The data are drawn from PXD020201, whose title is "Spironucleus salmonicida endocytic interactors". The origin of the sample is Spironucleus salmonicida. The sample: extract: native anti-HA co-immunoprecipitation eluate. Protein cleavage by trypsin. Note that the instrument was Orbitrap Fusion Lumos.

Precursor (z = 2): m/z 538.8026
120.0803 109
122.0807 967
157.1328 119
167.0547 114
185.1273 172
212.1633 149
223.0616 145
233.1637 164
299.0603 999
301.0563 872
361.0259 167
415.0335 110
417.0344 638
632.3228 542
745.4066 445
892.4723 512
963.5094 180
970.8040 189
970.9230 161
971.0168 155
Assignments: 632.3228 = y5 | 745.4066 = y6 +L | 892.4723 = y7 +F | 963.5094 = y8 +A | 185.1273 = b2 +IA | 157.1328 = a2 | 120.0803 = immonium F
Possible peptides:
  IAFLEDQIK [0.99]
Calculated mass: 1075.5914 Da; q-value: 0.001; Precursor neutral mass: 1075.591 Da